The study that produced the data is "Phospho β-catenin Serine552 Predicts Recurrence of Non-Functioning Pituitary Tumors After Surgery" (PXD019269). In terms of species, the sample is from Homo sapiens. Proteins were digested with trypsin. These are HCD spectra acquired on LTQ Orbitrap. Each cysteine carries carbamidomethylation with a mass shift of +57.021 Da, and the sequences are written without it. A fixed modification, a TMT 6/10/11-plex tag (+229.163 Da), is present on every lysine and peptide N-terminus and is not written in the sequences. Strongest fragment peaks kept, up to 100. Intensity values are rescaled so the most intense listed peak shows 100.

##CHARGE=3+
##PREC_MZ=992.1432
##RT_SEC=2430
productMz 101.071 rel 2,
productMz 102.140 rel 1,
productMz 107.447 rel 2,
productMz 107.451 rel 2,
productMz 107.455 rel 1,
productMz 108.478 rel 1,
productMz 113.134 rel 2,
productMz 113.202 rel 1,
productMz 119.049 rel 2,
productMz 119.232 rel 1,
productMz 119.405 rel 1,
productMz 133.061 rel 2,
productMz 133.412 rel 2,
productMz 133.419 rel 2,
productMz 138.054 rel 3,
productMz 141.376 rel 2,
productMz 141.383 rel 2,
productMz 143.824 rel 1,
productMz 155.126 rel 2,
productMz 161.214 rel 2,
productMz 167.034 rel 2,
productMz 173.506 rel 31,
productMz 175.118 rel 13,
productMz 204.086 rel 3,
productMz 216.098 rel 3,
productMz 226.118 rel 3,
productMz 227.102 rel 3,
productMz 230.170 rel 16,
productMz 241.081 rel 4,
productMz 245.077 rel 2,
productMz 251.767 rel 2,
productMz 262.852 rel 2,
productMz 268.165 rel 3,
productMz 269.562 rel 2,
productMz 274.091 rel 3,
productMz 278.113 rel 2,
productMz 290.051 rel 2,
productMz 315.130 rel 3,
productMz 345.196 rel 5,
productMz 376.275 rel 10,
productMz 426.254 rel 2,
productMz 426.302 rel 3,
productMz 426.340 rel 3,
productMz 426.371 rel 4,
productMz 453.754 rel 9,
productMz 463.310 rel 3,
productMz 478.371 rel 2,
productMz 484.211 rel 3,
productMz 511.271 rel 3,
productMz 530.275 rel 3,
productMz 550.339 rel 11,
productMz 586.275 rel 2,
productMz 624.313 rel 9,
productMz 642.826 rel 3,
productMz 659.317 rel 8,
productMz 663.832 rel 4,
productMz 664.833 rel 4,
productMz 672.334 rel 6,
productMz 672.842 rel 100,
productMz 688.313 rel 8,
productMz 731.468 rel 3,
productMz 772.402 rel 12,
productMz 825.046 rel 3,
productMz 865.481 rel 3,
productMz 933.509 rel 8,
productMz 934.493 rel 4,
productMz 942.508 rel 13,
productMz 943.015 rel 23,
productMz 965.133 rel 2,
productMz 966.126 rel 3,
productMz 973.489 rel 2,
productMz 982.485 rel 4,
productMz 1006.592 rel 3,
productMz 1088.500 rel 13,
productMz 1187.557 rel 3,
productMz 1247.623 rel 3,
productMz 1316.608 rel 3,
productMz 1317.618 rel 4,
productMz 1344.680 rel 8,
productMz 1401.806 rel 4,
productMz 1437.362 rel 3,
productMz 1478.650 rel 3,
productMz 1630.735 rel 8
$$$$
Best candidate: DGQELSNDLDAQDPPEDMKQDR [99%]
PTMs: only the fixed ones; Formula: C116[13C]8H198N32[15N]2O48S; Mass error: +1.7 ppm; Explained intensity: 50%; Source protein: Shiftless antiviral inhibitor of ribosomal frameshifting protein (SHFL, Q9NUL5); Organism: Homo sapiens; Precursor neutral mass: 2973.408 Da; Residues the ladder does not order: G2-Q3, S6-N7, L9-D10, A11-D13, P15-E16, M18-D21
Peak annotations:
* 101.071 = imm Q
* 175.118 = y1
* 227.102 = internal PE
* 230.170 = intact tag
* 245.077 = internal ED
* 315.130 = internal GQE
* 345.196 = b1
* 453.754 = y5++
* 511.271 = y6++
* 530.275 = b3
* 624.313 = y8++
* 659.317 = b4
* 663.832 = y9-H2O++
* 672.842 = y9++
* 772.402 = b5
* 973.489 = b7
* 1088.500 = b8
* 1247.623 = y8
* 1316.608 = b10
* 1317.618 = b10 13C
* 1344.680 = y9
* 1630.735 = b13